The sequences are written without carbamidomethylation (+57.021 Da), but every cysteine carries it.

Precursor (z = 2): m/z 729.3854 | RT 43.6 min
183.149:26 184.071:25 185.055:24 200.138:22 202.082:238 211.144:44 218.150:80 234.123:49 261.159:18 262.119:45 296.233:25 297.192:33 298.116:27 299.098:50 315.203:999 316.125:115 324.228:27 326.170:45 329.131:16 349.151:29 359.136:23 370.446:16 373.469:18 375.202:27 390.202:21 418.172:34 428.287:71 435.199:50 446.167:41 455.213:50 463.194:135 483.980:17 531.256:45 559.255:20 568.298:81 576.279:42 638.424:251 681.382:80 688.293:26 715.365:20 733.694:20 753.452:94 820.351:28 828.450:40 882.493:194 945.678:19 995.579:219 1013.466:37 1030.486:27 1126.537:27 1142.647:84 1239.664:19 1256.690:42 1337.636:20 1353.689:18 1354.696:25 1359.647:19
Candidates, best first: {"NSNFLEDPLIPAK": "near certain, 99%"}
Modifications: none
Bond coverage: 9 of 12
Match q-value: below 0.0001
From protein: Endonuclease (CTHT_0069470, G0SHB9)
Position in protein: 143-155
Organism: Chaetomium thermophilum
Precursor neutral mass: 1456.756 Da
Residues whose order the peaks leave open: N1-S2, P8-L9, A12-K13
Ions assigned: y2 = 218.150 | y3 = 315.203 | y4 = 428.287 | y6 = 638.424 | y7 = 753.452 | y8 = 882.493 | y9 = 995.579 | y10 = 1142.647 | y11 = 1256.690 | b2 = 202.082 | b3 = 316.125 | b4 = 463.194 | b5 = 576.279 | b7 = 820.351 | b9 = 1030.486 | y2-H2O = 200.138 | y3-H2O = 297.192 | y11-NH3 = 1239.664 | b2-H2O = 184.071 | b2-NH3 = 185.055 | b3-H2O = 298.116 | b3-NH3 = 299.098 | b4-NH3 = 446.167 | b5-NH3 = 559.255 | b6-NH3 = 688.293 | b9-NH3 = 1013.466 | b10-NH3 = 1126.537 | a4 = 435.199 | int. PL-CO = 183.149 | int. PL = 211.144 | int. NF-CO = 234.123 | int. FL = 261.159 | int. NF = 262.119 | int. PLI = 324.228 | int. DPL = 326.170 | int. SNF = 349.151 | int. NFL = 375.202 | int. FLE = 390.202 | int. LEDP = 455.213

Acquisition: Taxonomy: Thermochaetoides thermophila. The proteins had been digested by trypsin. How were the spectra acquired? On Orbitrap Fusion Lumos, using HCD.